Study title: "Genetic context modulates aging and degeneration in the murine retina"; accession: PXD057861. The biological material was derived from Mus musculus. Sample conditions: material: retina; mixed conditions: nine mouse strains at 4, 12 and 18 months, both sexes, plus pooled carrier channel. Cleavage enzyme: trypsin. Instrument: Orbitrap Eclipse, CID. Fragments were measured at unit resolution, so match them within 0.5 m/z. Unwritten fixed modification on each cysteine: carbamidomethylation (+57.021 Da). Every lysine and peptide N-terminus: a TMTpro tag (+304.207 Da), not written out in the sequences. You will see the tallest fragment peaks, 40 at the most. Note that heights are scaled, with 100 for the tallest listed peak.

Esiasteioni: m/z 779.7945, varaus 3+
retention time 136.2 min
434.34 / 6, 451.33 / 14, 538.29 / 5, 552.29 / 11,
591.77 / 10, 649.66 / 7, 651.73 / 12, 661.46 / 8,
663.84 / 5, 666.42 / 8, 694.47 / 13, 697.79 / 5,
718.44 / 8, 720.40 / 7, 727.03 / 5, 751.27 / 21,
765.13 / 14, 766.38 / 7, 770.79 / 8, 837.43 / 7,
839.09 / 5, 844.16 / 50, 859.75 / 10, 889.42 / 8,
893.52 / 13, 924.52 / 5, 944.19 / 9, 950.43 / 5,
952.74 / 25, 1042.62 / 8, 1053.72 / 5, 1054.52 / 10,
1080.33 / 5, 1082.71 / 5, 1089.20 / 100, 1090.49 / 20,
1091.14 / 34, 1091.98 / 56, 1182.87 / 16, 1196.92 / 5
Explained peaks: none
Proposed sequence: none found
Measured neutral mass: 2336.362 Da